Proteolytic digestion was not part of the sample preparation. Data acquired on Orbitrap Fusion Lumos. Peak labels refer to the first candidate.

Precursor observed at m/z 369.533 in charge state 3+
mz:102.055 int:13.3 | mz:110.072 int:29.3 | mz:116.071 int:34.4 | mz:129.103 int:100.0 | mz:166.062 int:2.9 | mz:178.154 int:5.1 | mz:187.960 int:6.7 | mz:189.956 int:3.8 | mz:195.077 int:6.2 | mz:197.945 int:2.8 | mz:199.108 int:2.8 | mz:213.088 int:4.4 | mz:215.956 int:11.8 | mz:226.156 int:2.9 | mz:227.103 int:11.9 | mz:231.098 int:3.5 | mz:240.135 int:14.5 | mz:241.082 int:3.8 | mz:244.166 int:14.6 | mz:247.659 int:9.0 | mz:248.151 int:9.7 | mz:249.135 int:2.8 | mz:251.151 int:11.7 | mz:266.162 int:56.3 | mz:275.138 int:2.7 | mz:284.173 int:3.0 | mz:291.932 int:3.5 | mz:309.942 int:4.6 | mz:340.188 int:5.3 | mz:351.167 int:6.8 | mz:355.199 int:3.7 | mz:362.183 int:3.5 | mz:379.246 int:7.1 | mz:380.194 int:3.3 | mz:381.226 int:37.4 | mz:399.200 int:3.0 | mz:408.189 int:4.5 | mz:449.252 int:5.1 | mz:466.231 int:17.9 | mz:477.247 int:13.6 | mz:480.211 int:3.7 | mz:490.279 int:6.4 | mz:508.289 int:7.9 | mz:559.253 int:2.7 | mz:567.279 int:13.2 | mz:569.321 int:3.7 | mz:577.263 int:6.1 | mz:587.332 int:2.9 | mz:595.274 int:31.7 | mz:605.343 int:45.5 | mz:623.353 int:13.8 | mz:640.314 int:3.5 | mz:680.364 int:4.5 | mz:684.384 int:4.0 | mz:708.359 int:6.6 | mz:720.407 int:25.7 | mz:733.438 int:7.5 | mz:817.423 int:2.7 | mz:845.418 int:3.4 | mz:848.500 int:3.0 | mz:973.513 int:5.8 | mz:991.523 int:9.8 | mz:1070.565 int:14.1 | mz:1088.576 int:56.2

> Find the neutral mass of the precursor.
1105.577 Da, found by subtracting 1.00728 from the m/z and multiplying the difference by 3.

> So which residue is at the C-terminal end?
Proline, symbol P.

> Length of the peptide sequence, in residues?
The peptide has 9 residues.

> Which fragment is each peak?
y1 +P (116.071); y2 +K (244.166); y3 +H (381.226); y4²⁺ +I (247.659); y5 +E (623.353); y6 +P (720.407); y7 +K (848.500); b8 (991.523); y2-H2O (226.156); y5-H2O (605.343); b2-H2O (241.082); b4-H2O (466.231); b5-H2O (595.274); b6-H2O (708.359); b7-H2O (845.418); b8-H2O (973.513); a1 (102.055); a2 (231.098); int PEI (340.188); int EKP (355.199); int EIH-H2O (362.183); int IHK (379.246); int EIH (380.194); int PEIH (477.247); int EIHK (508.289); imm H (110.072)

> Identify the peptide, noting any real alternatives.
- EEKPEIHKP [almost certain]

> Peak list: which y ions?
y1, y2, y3, y4, y5, y6 and y7.

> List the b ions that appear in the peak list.
b8.

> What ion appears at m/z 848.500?
The m/z 848.500 peak is y7, meaning the last 7 residues (KPEIHKP), charge 1+.